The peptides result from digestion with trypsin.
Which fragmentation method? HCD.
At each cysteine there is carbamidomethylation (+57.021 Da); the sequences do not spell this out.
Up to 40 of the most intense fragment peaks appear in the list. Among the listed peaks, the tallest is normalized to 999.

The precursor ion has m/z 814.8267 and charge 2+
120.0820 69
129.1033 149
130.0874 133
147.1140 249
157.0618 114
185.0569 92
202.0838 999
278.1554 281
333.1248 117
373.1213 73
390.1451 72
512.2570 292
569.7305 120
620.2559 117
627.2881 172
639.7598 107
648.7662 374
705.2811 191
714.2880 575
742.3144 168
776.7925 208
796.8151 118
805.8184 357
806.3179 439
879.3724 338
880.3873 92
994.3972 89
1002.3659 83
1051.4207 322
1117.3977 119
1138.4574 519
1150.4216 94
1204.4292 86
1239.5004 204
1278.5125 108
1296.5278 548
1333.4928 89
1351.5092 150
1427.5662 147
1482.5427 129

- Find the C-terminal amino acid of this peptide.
  Lysine, written K.

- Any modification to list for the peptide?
  No, nothing to report.

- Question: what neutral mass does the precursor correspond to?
  With 1.00728 as the proton mass, (m/z − 1.00728) × 2 = 1627.639 Da.

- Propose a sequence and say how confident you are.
  - SNMGTSGDHDDSFMK	99%

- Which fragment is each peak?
  Imm-F = 120.08; y1-H2O = 129.10; y1-NH3 = 130.09; y1 = 147.11; b2-NH3 = 185.06; b2 = 202.08; y2 = 278.16; b3 = 333.12; b4-NH3 = 373.12; b4 = 390.15; y4 = 512.26; y10^2 = 569.73; y11^2 = 620.26; y5 = 627.29; y12-H2O^2 = 639.76; y12^2 = 648.77; y13-H2O^2 = 705.28; y13^2 = 714.29; y6 = 742.31; precursor-H2O^2 = 805.82; precursor-NH3^2 = 806.32; y7 = 879.37; y8 = 994.40; b10 = 1002.37; y9 = 1051.42; b11 = 1117.40; y10 = 1138.46; b12 = 1204.43; y11 = 1239.50; y12-H2O = 1278.51; y12 = 1296.53; b13-H2O = 1333.49; y13 = 1427.57; b14 = 1482.54

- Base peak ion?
  m/z 202.0838 is assigned as b2, that is, the first 2 residues (SN), charge 1+.

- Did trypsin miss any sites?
  No.